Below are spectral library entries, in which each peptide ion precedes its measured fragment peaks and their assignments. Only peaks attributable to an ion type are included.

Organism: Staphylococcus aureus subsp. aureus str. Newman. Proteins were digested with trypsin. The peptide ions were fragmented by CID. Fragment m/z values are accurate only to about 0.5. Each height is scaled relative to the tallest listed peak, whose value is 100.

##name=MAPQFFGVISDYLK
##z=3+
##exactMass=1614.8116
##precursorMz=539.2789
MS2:
m_z: 369.80 | height: 36 | id: y6(2+)
m_z: 390.20 | height: 16 | id: b7(2+)
m_z: 423.29 | height: 6 | id: y3
m_z: 438.87 | height: 11 | id: y8-H2O(2+)
m_z: 439.67 | height: 36 | id: b8(2+)
m_z: 447.90 | height: 19 | id: y8(2+)
m_z: 496.46 | height: 47 | id: b9(2+)
m_z: 520.35 | height: 9 | id: y4-H2O
m_z: 521.42 | height: 45 | id: y9(2+)
m_z: 531.00 | height: 13 | id: b10-H2O(2+)
m_z: 575.26 | height: 38 | id: b5
m_z: 595.07 | height: 12 | id: y10(2+)
m_z: 625.31 | height: 100 | id: y5
m_z: 626.37 | height: 20 | id: y5 isotope
m_z: 698.48 | height: 8 | id: y12-H2O(2+)
m_z: 707.64 | height: 34 | id: y12(2+)
m_z: 722.44 | height: 34 | id: b6
m_z: 735.44 | height: 31 | id: b13(2+)
m_z: 738.45 | height: 87 | id: y6
m_z: 739.47 | height: 22 | id: y6 isotope
m_z: 779.40 | height: 38 | id: b7
m_z: 780.42 | height: 14 | id: b7 isotope
m_z: 860.48 | height: 6 | id: b8-H2O
m_z: 876.49 | height: 8 | id: y8-H2O
m_z: 878.52 | height: 65 | id: b8
m_z: 879.49 | height: 18 | id: b8 isotope
m_z: 894.49 | height: 28 | id: y8
m_z: 895.50 | height: 8 | id: y8 isotope
//
Confidence in the match: confident, 99%